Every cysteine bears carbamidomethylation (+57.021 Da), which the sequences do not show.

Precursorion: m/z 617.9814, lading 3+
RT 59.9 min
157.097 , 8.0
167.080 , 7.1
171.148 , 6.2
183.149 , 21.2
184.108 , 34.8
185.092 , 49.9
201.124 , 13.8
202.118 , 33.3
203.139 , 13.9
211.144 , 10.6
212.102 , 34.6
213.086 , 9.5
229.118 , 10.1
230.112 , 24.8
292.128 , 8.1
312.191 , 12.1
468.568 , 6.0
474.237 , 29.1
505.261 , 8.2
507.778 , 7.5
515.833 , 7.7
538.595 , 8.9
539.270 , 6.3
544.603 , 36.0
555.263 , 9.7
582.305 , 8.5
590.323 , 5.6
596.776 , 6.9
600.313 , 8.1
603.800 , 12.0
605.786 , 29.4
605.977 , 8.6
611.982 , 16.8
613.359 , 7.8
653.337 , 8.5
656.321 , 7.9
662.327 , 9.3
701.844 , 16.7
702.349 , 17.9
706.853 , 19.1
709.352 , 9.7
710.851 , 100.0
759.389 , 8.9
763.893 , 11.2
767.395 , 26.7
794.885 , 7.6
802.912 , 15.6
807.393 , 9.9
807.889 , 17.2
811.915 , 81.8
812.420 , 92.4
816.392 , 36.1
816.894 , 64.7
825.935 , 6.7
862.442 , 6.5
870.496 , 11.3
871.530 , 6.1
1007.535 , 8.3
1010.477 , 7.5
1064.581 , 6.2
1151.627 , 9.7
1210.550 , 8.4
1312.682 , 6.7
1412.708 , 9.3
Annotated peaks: {"203.139": "y2", "613.359": "y6", "870.496": "y8", "1064.581": "y10", "1151.627": "y11", "656.321": "y12^2", "1412.708": "y13", "706.853": "y13^2", "811.915": "y15^2", "862.442": "y16^2", "230.112": "b2", "802.912": "y15-H2O^2", "212.102": "b2-H2O", "213.086": "b2-NH3", "709.352": "b13-H2O^2", "759.389": "b14-NH3^2", "816.392": "b15-H2O^2", "816.894": "b15-NH3^2", "202.118": "a2", "611.982": "p-H2O^3", "312.191": "int. TPL", "812.420": "y15^2+i"}
Candidate sequences:
1) QTPLTCSGHTRPVVDLA | 0.99
Calculated monoisotopic mass: 1850.9309 Da | Precursor error: -4.6 ppm | Intensity explained: 46% | Backbone bonds with an ion: 9 of 16 | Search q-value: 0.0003 | From protein: Serine-threonine kinase receptor-associated protein (Strap, A0A8C2LHH8) | Location: 5-21 | Termini: one end was not made by the enzyme

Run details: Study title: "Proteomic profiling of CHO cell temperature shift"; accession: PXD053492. The origin of the sample is Cricetulus griseus. Sample conditions: strain: CHO-K1 (monoclonal antibody producing); material: cells; medium: SFM-II; treatment: 37 °C (no shift). Proteins were digested with trypsin. Mass spectrometer: Orbitrap Eclipse. Fragmentation method: HCD.